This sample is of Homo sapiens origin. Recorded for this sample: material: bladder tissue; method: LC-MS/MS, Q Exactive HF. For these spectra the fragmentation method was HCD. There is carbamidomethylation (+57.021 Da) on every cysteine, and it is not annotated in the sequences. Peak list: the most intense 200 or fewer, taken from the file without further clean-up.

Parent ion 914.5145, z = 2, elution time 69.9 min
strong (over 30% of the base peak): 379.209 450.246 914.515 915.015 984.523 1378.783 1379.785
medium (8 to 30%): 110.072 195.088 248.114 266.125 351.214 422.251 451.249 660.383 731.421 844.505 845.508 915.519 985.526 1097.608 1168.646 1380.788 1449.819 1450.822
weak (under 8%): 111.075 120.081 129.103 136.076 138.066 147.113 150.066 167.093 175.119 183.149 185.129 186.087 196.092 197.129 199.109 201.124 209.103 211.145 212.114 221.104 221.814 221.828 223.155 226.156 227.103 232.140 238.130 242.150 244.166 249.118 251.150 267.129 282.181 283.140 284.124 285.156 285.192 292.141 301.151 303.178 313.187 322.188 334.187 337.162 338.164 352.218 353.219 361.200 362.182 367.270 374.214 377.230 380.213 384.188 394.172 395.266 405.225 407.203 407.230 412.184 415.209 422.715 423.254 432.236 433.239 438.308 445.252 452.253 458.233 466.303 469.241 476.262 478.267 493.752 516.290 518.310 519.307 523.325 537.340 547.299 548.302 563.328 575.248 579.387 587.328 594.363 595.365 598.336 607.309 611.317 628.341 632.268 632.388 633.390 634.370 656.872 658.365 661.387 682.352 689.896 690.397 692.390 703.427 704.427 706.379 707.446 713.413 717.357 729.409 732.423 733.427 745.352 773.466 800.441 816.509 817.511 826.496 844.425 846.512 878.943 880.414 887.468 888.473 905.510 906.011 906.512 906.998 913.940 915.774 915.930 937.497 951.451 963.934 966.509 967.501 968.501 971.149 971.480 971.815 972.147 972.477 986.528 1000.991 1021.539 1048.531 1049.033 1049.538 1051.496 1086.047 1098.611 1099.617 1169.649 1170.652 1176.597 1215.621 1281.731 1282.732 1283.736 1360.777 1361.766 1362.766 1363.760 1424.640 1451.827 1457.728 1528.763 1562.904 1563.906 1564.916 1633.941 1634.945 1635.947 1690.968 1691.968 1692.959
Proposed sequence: HGALAPLAIPSAAAAAAAAGR [very strong]
Theoretical neutral mass: 1827.0115 Da
Precursor error: +1.6 ppm
Backbone bonds with an ion: 19 of 20
From protein: Polypyrimidine tract-binding protein 1 (PTBP1, P26599)
Location: 331-351
Species: Homo sapiens
Residues whose order the peaks leave open: none
What each peak is:
- imm(H), 110.072
- imm(H)+i, 111.075
- a2, 167.093
- y1, 175.119
- int. PL-28, 183.149
- int. AL, 185.129
- b2, 195.088
- b2+i, 196.092
- int. PL, 211.145
- y2, 232.140
- a3, 238.130
- int. GAL, 242.150
- b3-18, 248.114
- b3-18+i, 249.118
- b3, 266.125
- b3+i, 267.129
- int. LAP, 282.181
- int. AAAA, 285.156
- int. SAAA, 301.151
- y3, 303.178
- int. GALA, 313.187
- a4, 351.214
- a4+i, 352.218
- int. ALAP, 353.219
- b4-18, 361.200
- y4, 374.214
- b4, 379.209
- b4+i, 380.213
- int. LAPL, 395.266
- a5, 422.251
- a5+i, 423.254
- b5-18, 432.236
- b5-18+i, 433.239
- y5, 445.252
- b5, 450.246
- b5+i, 451.249
- b5+2i, 452.253
- int. PSAAAA, 469.241
- y6, 516.290
- a6, 519.307
- b6, 547.299
- b6+i, 548.302
- y7, 587.328
- a7, 632.388
- a7+i, 633.390
- b15(2+), 656.872
- y8, 658.365
- b7, 660.383
- b7+i, 661.387
- y16(2+), 689.896
- y16(2+)+i, 690.397
- b16(2+), 692.390
- a8, 703.427
- a8+i, 704.427
- b8-18, 713.413
- b8, 731.421
- b8+i, 732.423
- b8+2i, 733.427
- y10, 800.441
- a9, 816.509
- a9+i, 817.511
- b9-18, 826.496
- b9, 844.505
- b9+i, 845.508
- b9+2i, 846.512
- y11, 887.468
- y11+i, 888.473
- prec-18(2+), 905.510
- prec-18(2+)+i, 906.011
- prec-18(2+)+2i, 906.512
- prec(2+), 914.515
- prec(2+)+i, 915.015
- prec(2+)+2i, 915.519
- y12-18, 966.509
- y12-17, 967.501
- y12-17+i, 968.501
- y12, 984.523
- y12+i, 985.526
- y12+2i, 986.528
- y13, 1097.608
- y13+i, 1098.611
- y13+2i, 1099.617
- y14, 1168.646
- y14+i, 1169.649
- y14+2i, 1170.652
- y15, 1281.731
- y15+i, 1282.732
- y15+2i, 1283.736
- y16-18, 1360.777
- y16-17, 1361.766
- y16-17+i, 1362.766
- y16-17+2i, 1363.760
- y16, 1378.783
- y16+i, 1379.785
- y16+2i, 1380.788
- y17, 1449.819
- y17+i, 1450.822
- y17+2i, 1451.827
- y18, 1562.904
- y18+i, 1563.906
- y18+2i, 1564.916
- y19, 1633.941
- y19+i, 1634.945
- y19+2i, 1635.947
- y20, 1690.968
- y20+i, 1691.968
- y20+2i, 1692.959